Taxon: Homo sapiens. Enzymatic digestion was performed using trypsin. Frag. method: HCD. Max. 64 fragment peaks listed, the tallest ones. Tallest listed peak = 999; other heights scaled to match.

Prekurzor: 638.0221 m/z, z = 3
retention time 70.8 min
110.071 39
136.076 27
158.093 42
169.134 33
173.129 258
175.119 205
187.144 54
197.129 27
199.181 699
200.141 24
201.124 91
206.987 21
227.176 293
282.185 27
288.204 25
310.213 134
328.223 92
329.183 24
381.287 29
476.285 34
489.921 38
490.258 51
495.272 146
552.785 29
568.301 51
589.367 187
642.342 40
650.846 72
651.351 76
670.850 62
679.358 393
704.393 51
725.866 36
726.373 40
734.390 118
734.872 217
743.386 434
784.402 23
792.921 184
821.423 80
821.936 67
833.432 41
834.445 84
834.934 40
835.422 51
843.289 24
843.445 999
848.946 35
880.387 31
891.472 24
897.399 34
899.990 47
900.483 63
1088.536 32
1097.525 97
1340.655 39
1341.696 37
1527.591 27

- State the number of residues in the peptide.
  Number of residues: 17.

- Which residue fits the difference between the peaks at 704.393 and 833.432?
  Spacing 129.039 -> glutamate (E), residue mass 129.043.

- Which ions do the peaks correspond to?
  y1-NH3 = 158.093 | int. PV-CO = 169.134 | int. TV-CO = 173.129 | y1 = 175.119 | int. PV = 197.129 | a2 = 199.181 | int. TV = 201.124 | b2 = 227.176 | y2 = 288.204 | b3-H2O = 310.213 | b3 = 328.223 | int. TVQ = 329.183 | y4 = 476.285 | y8++ = 495.272 | y9++ = 552.785 | y5 = 589.367 | y11++ = 650.846 | y11++ isotope = 651.351 | y12-NH3++ = 670.850 | y12++ = 679.358 | y6 = 704.393 | y13-NH3++ = 734.872 | y13++ = 743.386 | y14-NH3++ = 784.402 | y14++ = 792.921 | y7 = 833.432 | y15-H2O++ = 834.445 | y15-NH3++ = 834.934 | y15++ = 843.445 | y16-NH3++ = 891.472 | y16++ = 899.990

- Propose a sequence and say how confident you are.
  LITVQGPVDREDLSTLR
Estimated confidence: 99%

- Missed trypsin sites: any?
  The chain stayed uncut after R10, which makes 1.